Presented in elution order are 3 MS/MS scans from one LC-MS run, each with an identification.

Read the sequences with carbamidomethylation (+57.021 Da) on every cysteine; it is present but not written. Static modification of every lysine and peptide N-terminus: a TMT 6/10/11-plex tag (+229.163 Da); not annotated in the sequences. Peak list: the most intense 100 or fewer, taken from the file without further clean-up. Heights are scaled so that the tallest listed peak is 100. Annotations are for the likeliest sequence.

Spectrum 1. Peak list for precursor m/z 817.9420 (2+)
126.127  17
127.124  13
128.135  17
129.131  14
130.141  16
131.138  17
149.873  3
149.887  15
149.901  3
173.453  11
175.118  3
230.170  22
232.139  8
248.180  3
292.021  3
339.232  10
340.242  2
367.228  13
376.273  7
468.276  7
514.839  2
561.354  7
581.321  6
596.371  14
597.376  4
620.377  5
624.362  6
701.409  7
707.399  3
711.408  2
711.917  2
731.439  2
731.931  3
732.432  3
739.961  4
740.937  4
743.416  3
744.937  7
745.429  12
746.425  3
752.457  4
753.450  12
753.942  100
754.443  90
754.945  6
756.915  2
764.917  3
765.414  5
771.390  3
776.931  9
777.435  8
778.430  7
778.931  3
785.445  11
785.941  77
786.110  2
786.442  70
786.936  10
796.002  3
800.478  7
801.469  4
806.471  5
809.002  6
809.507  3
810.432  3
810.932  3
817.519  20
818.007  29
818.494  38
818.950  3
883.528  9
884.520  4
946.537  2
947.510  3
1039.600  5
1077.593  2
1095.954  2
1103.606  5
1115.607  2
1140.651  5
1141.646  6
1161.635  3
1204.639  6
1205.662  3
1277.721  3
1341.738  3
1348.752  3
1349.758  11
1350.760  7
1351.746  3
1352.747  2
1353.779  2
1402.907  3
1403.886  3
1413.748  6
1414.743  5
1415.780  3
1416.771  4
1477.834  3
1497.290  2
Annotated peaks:
| m/z | ion |
|---|---|
| 126.127 | reporter |
| 127.124 | reporter |
| 128.135 | reporter |
| 129.131 | reporter |
| 130.141 | reporter |
| 131.138 | reporter |
| 230.170 | tag ion |
| 339.232 | a1 |
| 367.228 | b1 |
| 376.273 | y1 |
| 468.276 | b2 |
| 561.354 | y3 |
| 596.371 | a4 |
| 597.376 | a4 M+1 |
| 624.362 | b4 |
| 701.409 | y5-CH4SO |
| 707.399 | b5-CH4SO |
| 765.414 | y5 |
| 771.390 | b5 |
| 785.941 | p-CH4SO^2 |
| 786.442 | p-CH4SO^2 M+1 |
| 800.478 | y6-CH4SO |
| 806.471 | b6-CH4SO |
| 947.510 | y7-CH4SO |
| 1103.606 | y9-CH4SO |
Top candidate: HTGVM(ox)VGM(ox)GQK [90%]
PTMs: oxidation on M5 and oxidation on M8
Precursor error: +0.5 ppm
Share of listed intensity explained: 38%
Observed mass: 1633.869 Da
Stretches of unproven order: G3-V4, G7-M8, G9-Q10

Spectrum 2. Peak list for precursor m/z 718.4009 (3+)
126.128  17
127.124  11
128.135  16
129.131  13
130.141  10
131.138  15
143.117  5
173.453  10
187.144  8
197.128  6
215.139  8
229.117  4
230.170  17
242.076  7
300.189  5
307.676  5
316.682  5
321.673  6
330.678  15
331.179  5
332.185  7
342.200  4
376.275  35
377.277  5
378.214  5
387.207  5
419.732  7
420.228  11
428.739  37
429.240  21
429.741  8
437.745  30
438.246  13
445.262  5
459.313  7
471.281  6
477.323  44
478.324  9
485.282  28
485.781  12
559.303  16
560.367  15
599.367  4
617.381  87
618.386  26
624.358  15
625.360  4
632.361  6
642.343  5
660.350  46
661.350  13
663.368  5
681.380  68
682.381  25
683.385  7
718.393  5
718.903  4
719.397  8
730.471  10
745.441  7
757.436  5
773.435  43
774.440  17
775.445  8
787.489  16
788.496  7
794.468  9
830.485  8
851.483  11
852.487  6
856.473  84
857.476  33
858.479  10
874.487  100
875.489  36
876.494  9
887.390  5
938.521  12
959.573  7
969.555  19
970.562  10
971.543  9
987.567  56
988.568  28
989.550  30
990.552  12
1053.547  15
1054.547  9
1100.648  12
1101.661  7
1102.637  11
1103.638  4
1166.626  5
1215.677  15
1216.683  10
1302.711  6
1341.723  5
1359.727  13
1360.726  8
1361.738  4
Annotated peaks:
| m/z | ion |
|---|---|
| 126.128 | reporter |
| 127.124 | reporter |
| 128.135 | reporter |
| 129.131 | reporter |
| 130.141 | reporter |
| 131.138 | reporter |
| 187.144 | int TL-CO |
| 197.128 | int TL-H2O |
| 215.139 | int TL |
| 229.117 | int ID |
| 230.170 | tag ion |
| 332.185 | y4-H2O^2 |
| 342.200 | int IID |
| 376.275 | y1 |
| 377.277 | y1 M+1 |
| 445.262 | b2 |
| 459.313 | y2-H2O |
| 477.323 | y2 |
| 478.324 | y2 M+1 |
| 559.303 | b3 |
| 617.381 | y4-CH4SO |
| 618.386 | y4-CH4SO M+1 |
| 624.358 | y3 |
| 625.360 | y3 M+1 |
| 642.343 | b4-H2O |
| 660.350 | b4 |
| 661.350 | b4 M+1 |
| 663.368 | y4-H2O |
| 681.380 | y4 |
| 682.381 | y4 M+1 |
| 683.385 | y4 M+2 |
| 745.441 | a5 |
| 773.435 | b5 |
| 774.440 | b5 M+1 |
| 775.445 | b5 M+2 |
| 787.489 | y6-CH4SO |
| 788.496 | y6-CH4SO M+1 |
| 794.468 | y5 |
| 851.483 | y6 |
| 852.487 | y6 M+1 |
| 856.473 | b6-H2O |
| 857.476 | b6-H2O M+1 |
| 858.479 | b6-H2O M+2 |
| 874.487 | b6 |
| 875.489 | b6 M+1 |
| 876.494 | b6 M+2 |
| 938.521 | y7 |
| 959.573 | a7 |
| 969.555 | b7-H2O |
| 970.562 | b7-H2O M+1 |
| 987.567 | b7 |
| 988.568 | b7 M+1 |
| 989.550 | y8-CH4SO |
| 990.552 | y8-CH4SO M+1 |
| 1053.547 | y8 |
| 1054.547 | y8 M+1 |
| 1100.648 | b8 |
| 1101.661 | b8 M+1 |
| 1166.626 | y9 |
| 1215.677 | b9 |
| 1216.683 | b9 M+1 |
| 1302.711 | b10 |
| 1341.723 | b11-H2O |
| 1359.727 | b11 |
| 1360.726 | b11 M+1 |
| 1361.738 | b11 M+2 |
Top candidate: TNNTLTIIDSGIGM(ox)TK [99%]
PTMs: oxidation on M14
Precursor error: -0.3 ppm
Share of listed intensity explained: 78%
Observed mass: 2152.181 Da
Stretches of unproven order: T1-N2

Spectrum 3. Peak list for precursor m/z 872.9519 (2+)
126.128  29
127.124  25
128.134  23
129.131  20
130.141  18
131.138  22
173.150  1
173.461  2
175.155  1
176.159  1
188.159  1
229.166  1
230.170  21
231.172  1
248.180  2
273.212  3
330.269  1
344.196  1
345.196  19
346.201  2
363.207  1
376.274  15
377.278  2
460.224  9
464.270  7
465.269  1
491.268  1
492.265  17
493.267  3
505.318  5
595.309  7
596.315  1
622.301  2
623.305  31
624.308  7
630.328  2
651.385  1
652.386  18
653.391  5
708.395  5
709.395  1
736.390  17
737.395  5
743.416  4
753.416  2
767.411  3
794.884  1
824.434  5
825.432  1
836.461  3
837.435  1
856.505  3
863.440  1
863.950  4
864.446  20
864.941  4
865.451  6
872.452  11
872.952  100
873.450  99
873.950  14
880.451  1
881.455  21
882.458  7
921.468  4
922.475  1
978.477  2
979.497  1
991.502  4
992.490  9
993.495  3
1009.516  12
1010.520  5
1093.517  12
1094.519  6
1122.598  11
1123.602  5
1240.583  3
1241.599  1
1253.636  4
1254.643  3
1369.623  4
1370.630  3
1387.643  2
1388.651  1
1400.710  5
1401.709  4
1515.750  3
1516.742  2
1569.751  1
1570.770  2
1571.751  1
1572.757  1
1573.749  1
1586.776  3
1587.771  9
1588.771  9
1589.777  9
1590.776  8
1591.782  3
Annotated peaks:
| m/z | ion |
|---|---|
| 126.128 | reporter |
| 127.124 | reporter |
| 128.134 | reporter |
| 129.131 | reporter |
| 130.141 | reporter |
| 131.138 | reporter |
| 230.170 | tag ion |
| 231.172 | tag ion M+1 |
| 345.196 | b1 |
| 346.201 | b1 M+1 |
| 376.274 | y1 |
| 377.278 | y1 M+1 |
| 464.270 | a2 |
| 465.269 | a2 M+1 |
| 492.265 | b2 |
| 493.267 | b2 M+1 |
| 505.318 | y2 |
| 595.309 | a3 |
| 596.315 | a3 M+1 |
| 623.305 | b3 |
| 624.308 | b3 M+1 |
| 652.386 | y3 |
| 653.391 | y3 M+1 |
| 708.395 | a4 |
| 709.395 | a4 M+1 |
| 736.390 | b4 |
| 737.395 | b4 M+1 |
| 767.411 | y4 |
| 824.434 | y5 |
| 825.432 | y5 M+1 |
| 863.440 | y6-H2O |
| 863.950 | p-H2O^2 |
| 864.446 | b5 |
| 865.451 | b5 M+1 |
| 872.952 | p^2 |
| 873.450 | p^2 M+1 |
| 873.950 | p^2 M+2 |
| 881.455 | y6 |
| 882.458 | y6 M+1 |
| 921.468 | b6 |
| 922.475 | b6 M+1 |
| 991.502 | y7-H2O |
| 992.490 | y7-NH3 |
| 993.495 | y7-NH3 M+1 |
| 1009.516 | y7 |
| 1010.520 | y7 M+1 |
| 1093.517 | b8 |
| 1094.519 | b8 M+1 |
| 1122.598 | y8 |
| 1123.602 | y8 M+1 |
| 1240.583 | b9 |
| 1253.636 | y9 |
| 1254.643 | y9 M+1 |
| 1369.623 | b10 |
| 1370.630 | b10 M+1 |
| 1400.710 | y10 |
| 1401.709 | y10 M+1 |
Top candidate: DFMIQGGDFEK [99%]
PTMs: only the fixed ones
Precursor error: -0.9 ppm
Share of listed intensity explained: 85%
Observed mass: 1743.889 Da
Stretches of unproven order: none

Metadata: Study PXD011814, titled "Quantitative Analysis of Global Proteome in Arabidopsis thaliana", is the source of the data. Source species: Arabidopsis thaliana. Quantitative proteomics of Arabidopsis thaliana seedlings comparing the gr1 mutant with wild type. Samples were TMT 6-plex labelled, pooled and fractionated by high pH reverse-phase HPLC, so each run is one fraction of the mixed sample. Conditions of this sample: material: seedling. Enzyme: trypsin. MS/MS on Q Exactive, fragmentation by HCD.